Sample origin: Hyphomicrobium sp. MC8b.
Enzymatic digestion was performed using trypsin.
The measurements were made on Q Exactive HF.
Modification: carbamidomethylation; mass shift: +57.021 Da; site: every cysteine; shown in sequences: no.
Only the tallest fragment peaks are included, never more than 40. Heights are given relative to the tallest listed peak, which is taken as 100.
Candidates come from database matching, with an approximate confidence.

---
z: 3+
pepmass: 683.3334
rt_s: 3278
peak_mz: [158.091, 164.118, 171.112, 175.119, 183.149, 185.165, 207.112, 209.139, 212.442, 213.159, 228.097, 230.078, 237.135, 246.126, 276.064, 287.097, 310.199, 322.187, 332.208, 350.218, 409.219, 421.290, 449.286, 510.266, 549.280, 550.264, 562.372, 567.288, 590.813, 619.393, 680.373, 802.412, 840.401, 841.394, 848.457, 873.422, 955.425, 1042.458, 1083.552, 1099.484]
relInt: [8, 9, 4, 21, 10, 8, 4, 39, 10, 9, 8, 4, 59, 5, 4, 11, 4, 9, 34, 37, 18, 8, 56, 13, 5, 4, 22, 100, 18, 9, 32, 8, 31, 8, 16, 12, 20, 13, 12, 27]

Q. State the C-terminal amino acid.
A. Arginine (R)

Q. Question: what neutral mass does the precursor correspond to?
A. Taking the proton mass 1.00728 off the m/z and then multiplying by 3 gives 2046.978 Da.

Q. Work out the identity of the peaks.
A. 175.119 [y1 +R]; 322.187 [y2 +F]; 409.219 [y3 +S]; 510.266 [y4 +T]; 567.288 [y5 +G]; 680.373 [y6 +I]; 840.401 [y7 +C]; 955.425 [y8 +D]; 1042.458 [y9 +S]; 1099.484 [y10 +G]; 237.135 [b2 +HV]; 350.218 [b3 +I]; 449.286 [b4 +V]; 562.372 [b5 +I]; 619.393 [b6 +G]; 310.199 [b6++]; 848.457 [b9 +GGD]; 158.091 [y1-NH3]; 549.280 [y5-H2O]; 550.264 [y5-NH3]; 332.208 [b3-H2O]; 209.139 [a2]; 421.290 [a4]; 171.112 [internal IG]; 185.165 [internal VI-CO]; 213.159 [internal VI]; 230.078 [internal GGD]; 276.064 [internal DC]; 287.097 [internal GGGD]

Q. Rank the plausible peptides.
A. HVIVIGGGDTGSDCIGTSFR
ID confidence: high

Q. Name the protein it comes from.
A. Glutamate synthase (NADH) small subunit (SAMN04488557_0568, A0A1I7MWK0, Hyphomicrobium facile), residues 288 to 307 (not unique: other genes encoding it, 1).

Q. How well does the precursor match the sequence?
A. The calculated m/z equals 683.3337; accordingly, the error equals -0.4 ppm.

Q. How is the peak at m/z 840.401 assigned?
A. The peak at m/z 840.401 comes from y7, that is, the last 7 residues (CIGTSFR), charge 1+.

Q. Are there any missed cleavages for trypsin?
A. No missed sites.